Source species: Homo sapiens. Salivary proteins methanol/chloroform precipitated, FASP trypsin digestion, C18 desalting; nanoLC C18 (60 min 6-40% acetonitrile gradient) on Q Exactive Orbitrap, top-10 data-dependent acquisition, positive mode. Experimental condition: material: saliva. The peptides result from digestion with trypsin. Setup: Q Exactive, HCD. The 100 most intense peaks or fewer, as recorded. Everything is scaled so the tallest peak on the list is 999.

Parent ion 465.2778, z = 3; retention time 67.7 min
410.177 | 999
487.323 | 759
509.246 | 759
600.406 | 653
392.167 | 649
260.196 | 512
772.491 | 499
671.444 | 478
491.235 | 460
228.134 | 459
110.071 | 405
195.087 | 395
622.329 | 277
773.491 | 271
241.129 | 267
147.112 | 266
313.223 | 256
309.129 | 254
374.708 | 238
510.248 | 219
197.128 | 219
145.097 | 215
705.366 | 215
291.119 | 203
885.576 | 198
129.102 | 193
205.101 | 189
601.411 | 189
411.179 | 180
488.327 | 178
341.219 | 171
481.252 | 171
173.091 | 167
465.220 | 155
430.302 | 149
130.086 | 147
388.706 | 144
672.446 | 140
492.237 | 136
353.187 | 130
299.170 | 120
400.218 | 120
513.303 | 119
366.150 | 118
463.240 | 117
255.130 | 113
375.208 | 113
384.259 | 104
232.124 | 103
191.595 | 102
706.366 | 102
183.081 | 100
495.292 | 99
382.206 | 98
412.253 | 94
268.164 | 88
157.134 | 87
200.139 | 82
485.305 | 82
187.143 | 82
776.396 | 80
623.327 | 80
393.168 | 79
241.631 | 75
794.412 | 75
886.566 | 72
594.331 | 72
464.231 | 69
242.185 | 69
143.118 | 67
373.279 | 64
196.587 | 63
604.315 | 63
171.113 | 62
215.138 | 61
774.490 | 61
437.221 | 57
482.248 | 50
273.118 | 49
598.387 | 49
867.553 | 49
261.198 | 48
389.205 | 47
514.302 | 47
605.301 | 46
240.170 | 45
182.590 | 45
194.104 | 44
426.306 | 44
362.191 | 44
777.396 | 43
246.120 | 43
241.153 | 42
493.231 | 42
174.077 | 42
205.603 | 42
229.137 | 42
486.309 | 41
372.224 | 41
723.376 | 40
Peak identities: no assignments
Peptide: no peptide assigned